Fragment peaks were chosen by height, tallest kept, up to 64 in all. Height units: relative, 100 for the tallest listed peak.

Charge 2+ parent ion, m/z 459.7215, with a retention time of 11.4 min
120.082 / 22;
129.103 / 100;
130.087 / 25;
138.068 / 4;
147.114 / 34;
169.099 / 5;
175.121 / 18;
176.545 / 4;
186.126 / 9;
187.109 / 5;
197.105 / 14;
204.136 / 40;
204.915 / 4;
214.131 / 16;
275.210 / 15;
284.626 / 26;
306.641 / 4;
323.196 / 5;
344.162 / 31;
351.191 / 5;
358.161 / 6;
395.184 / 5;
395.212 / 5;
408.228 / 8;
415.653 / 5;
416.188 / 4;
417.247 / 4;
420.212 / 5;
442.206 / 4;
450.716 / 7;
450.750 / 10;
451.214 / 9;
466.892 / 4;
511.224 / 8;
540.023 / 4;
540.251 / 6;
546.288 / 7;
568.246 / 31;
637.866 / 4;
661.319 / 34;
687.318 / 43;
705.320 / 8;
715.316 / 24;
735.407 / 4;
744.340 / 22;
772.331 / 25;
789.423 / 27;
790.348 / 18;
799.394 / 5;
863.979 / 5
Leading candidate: GRHC(cam)GFGK (high)
Calculated mass: 917.4290 Da
Share of listed intensity explained: 67%
Bond coverage: 6 of 7
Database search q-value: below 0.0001
Protein match: Ribosomal protein L19 (LOC113496638, A0A7E5VTX2)
Organism: Trichoplusia ni
Precursor neutral mass: 917.428 Da
Peak annotations: y1-H2O 129.10, a6 687.32, y2 204.14, y1 147.11, b5 568.25, b5²⁺ 284.63, y1-NH3 130.09, b7 772.33, b6 715.32, a7 744.34, immonium F 120.08, b2 214.13, b2-NH3 197.11, prec-NH3²⁺ 451.21, y2-H2O 186.13, b4 511.22, y6 705.32, y4 408.23, prec-H2O²⁺ 450.72, a5 540.25, b6²⁺ 358.16, a3 323.20, y2-NH3 187.11, b3 351.19

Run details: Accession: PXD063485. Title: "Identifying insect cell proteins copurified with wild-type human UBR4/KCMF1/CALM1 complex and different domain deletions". The sample comes from Trichoplusia ni. Sample conditions: strain: High Five cells; material: purified recombinant human UBR4/KCMF1/CALM1 complex with copurified insect proteins; extract: HisTrap affinity and size-exclusion purification. The protease used was trypsin. Acquired on Orbitrap Exploris 480 with HCD.